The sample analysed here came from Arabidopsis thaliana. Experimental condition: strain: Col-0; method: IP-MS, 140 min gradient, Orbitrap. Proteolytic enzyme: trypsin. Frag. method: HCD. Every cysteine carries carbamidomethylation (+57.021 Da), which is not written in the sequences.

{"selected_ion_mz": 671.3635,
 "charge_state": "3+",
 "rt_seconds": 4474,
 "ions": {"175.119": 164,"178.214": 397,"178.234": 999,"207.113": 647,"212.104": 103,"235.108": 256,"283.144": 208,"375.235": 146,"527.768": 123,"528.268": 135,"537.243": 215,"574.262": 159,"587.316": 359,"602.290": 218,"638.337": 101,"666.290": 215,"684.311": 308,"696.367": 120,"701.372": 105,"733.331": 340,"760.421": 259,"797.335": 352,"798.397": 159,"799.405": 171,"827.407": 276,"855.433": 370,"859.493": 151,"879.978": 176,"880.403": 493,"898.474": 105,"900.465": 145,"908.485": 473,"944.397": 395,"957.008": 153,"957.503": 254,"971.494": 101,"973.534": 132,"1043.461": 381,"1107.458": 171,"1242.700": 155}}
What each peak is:
y7	760.42
y8	859.49
y9	973.53
y12	1242.70
y17²⁺	879.98
y18²⁺	908.49
y19²⁺	957.01
b9	827.41
b7-NH3	638.34
a9	799.41
y19²⁺ M+1	957.50
What it could be: {"VPGTSGRDGVLNVEQSVGIK": "90%"}
PTMs: none
Matched intensity: 23%
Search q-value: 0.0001
Neutral mass: 2011.069 Da
Order not shown by the fragments: T4-D8, V10-L11, E14-K20